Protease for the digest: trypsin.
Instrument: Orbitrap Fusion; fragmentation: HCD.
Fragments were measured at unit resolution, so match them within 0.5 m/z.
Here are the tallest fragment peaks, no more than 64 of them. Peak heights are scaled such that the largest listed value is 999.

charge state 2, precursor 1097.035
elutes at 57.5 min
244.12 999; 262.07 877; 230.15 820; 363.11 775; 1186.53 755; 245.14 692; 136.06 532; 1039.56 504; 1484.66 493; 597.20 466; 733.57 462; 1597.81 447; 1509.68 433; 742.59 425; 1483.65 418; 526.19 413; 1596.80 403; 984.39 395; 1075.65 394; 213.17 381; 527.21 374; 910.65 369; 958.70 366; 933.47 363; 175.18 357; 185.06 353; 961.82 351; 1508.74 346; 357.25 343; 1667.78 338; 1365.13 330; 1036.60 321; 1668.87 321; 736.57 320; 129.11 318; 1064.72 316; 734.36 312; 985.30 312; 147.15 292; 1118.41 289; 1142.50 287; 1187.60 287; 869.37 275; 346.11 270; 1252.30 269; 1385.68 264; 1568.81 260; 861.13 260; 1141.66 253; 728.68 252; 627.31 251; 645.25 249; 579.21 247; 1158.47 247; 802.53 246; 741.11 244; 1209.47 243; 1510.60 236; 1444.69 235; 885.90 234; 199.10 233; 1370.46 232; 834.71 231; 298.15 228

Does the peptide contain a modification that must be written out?
The answer is no.

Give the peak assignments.
262.07 y2 +QD
363.11 y3 +T
526.19 y4 +Y
597.20 y5 +A
1209.47 y11
741.11 y13++ +DR
869.37 y16++ +AEG
213.17 b2 +VL
984.39 b9
1186.53 b11 +TT
1483.65 b14 +PSI
1596.80 b15 +I
1667.78 b16 +A
346.11 y3-NH3
579.21 y5-H2O
185.06 a2
1158.47 a11
1568.81 a15
136.06 Y immonium
985.30 b9 13C
1187.60 b11 13C
1597.81 b15 13C
1668.87 b16 13C

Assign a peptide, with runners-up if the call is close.
VLENAEGDRTTPSIIAYTQD
Conf.: secure

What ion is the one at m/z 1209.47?
The peak at m/z 1209.47 comes from y11, that is, the last 11 residues (TTPSIIAYTQD), charge 1+.